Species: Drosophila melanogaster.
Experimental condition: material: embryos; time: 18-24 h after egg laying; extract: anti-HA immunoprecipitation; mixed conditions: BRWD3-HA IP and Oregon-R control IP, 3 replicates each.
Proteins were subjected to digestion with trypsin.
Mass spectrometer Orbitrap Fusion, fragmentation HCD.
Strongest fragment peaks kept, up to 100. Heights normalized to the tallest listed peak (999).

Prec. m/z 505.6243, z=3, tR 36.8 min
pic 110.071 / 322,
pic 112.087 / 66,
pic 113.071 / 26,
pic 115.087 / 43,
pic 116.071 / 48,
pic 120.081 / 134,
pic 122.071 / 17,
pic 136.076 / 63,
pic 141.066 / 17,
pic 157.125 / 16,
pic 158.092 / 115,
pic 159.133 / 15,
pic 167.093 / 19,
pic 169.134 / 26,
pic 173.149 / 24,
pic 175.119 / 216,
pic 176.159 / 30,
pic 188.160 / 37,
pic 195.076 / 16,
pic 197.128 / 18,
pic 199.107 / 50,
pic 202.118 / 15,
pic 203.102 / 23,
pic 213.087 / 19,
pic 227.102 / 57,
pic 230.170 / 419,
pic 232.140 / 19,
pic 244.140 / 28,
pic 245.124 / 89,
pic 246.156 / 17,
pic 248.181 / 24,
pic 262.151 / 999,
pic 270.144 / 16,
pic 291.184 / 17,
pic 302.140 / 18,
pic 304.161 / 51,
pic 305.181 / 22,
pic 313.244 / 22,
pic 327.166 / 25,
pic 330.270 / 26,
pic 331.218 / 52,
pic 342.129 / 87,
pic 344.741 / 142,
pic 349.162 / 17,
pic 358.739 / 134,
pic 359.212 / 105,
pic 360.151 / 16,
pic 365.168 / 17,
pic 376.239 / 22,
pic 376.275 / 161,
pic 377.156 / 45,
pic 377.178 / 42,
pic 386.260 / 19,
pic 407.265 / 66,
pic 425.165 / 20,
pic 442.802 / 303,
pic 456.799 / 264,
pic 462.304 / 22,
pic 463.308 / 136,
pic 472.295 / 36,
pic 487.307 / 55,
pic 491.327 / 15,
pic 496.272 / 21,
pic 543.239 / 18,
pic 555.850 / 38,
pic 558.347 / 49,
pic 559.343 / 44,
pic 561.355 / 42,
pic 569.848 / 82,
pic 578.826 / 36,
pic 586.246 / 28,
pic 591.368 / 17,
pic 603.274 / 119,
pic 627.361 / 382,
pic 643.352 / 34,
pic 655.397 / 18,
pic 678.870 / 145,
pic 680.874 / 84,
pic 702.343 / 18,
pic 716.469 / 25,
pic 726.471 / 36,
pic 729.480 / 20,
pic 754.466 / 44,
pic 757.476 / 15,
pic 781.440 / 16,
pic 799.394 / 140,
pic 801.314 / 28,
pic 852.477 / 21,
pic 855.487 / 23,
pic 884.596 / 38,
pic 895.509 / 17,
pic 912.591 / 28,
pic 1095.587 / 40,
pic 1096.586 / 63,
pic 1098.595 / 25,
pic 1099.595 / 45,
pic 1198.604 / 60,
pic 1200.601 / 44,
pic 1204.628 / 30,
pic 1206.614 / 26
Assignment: [TMT6plex]-EK[TMT6plex]PVPEDSR
Estimated confidence: 0.99
Runners-up: none close
Formula: C60[13C]8H113N15[15N]2O21 | Calculated mass: 1513.8506 Da | Share of listed intensity explained: 54% | Cleavages seen: 7 of 8 | Measured neutral mass: 1513.851 Da | Order not shown by the fragments: P5-E6
Annotated peaks:
- 262.151: y2
- 230.170: cleaved tag
- 627.361: b7²⁺
- 456.799: b4²⁺
- 175.119: y1
- 799.394: y7
- 358.739: b2²⁺
- 603.274: y5
- 158.092: y1-NH3
- 359.212: b1
- 245.124: y2-NH3
- 342.129: int(PED)
- 569.848: b6²⁺
- 407.265: b3²⁺
- 112.087: Imm-R-NH3
- 227.102: int(PE)
- 331.218: a1
- 199.107: int(PE-CO)
- 377.178: y3
- 884.596: a4
- 578.826: y8²⁺
- 244.140: y2-H2O
- 912.591: b4
- 586.246: y5-NH3
- 169.134: int(PV-CO)
- 716.469: b2
- 702.343: y6
- 302.140: y5²⁺
- 197.128: int(PV)
- 360.151: y3-NH3